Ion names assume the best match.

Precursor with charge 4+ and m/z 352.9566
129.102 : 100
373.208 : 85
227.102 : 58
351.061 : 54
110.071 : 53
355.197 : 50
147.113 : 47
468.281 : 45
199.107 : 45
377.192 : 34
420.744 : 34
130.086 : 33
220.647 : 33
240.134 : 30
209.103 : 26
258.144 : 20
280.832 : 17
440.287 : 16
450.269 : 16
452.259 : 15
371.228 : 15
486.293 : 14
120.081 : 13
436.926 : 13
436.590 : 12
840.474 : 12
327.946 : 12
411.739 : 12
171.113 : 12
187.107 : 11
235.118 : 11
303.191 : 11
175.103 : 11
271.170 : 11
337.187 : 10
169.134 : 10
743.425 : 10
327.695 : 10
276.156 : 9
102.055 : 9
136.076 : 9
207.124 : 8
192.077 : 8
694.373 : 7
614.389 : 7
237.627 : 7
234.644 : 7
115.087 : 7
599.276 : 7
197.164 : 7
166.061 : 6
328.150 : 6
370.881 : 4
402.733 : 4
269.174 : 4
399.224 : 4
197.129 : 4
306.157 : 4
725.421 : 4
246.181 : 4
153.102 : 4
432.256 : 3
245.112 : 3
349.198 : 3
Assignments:
102.06: imm. E
129.10: y1-H2O
130.09: y1-NH3
147.11: y1
171.11: a2
187.11: y3^2
199.11: b2
227.10: internal-PE
234.64: y4-H2O^2
258.14: y2-H2O
271.17: y9^4
276.16: y2
280.83: y7^3
327.70: y11^4
327.95: y11^4 M+1
328.15: b3
355.20: y3-H2O
371.23: internal-EKI
373.21: y3
411.74: y7-H2O^2
420.74: y7^2
436.59: y11^3
436.93: y11^3 M+1
468.28: y4-H2O
486.29: y4
614.39: y5
694.37: internal-PEKIPE
725.42: y6-H2O
743.43: y6
840.47: y7
Plausible peptides:
#1 TPEKIPEKIPEK (0.99)
Elemental formula: C64H109N15O20
Calculated mass: 1407.7973 Da
Precursor mass error: -0.0 ppm
Share of listed intensity explained: 62%
Precursor neutral mass: 1407.797 Da
Order taken from the database: K4-I5

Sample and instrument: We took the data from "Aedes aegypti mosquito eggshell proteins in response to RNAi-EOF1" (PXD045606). Organism(s): Aedes aegypti aegypti. The sample: material: eggshell from mature ovarian follicles; extract: 6 M guanidine hydrochloride extraction, gel band; time: 4 days after blood meal. Protein cleavage by trypsin. Instrument for these spectra: Q Exactive Plus.